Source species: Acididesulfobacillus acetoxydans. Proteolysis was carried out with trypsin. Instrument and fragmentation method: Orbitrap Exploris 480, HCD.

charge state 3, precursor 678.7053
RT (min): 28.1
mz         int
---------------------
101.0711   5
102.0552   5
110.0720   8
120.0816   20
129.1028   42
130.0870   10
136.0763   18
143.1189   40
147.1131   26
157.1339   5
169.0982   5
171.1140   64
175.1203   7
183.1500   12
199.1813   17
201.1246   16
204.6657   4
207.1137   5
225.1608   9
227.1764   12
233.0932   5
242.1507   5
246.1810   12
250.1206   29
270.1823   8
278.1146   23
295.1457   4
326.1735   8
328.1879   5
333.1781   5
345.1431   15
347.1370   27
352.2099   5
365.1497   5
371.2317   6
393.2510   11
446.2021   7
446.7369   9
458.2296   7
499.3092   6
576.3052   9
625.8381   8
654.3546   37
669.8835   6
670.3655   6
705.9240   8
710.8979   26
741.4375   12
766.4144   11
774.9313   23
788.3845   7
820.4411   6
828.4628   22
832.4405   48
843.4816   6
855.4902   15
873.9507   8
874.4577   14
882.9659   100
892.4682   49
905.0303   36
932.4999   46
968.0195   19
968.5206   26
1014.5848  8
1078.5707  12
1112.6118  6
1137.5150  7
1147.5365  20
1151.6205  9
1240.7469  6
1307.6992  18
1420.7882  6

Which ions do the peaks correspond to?
147.1131 y(1), 246.1810 y(2), 393.2510 y(3), 1151.6205 y(10), 576.3052 y(10)^2, 625.8381 y(11)^2, 1307.6992 y(12), 654.3546 y(12)^2, 1420.7882 y(13), 710.8979 y(13)^2, 774.9313 y(14)^2, 832.4405 y(15)^2, 882.9659 y(16)^2, 932.4999 y(17)^2, 968.0195 y(18)^2, 171.1140 b(2), 270.1823 b(3), 371.2317 b(4), 129.1028 y(1)-H2O, 130.0870 y(1)-NH3, 873.9507 y(16)-H2O^2, 874.4577 y(16)-NH3^2, 766.4144 b(8)-H2O, 143.1189 a(2), 201.1246 internal VT, 242.1507 internal QL, 345.1431 internal TDQ, 458.2296 internal TDQL, 101.0711 immonium Q, 102.0552 immonium E, 120.0816 immonium F, 968.5206 y(18)^2 iso1

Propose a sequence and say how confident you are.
{"VAVTDQLGVTGERVTDFVK": "almost certain"}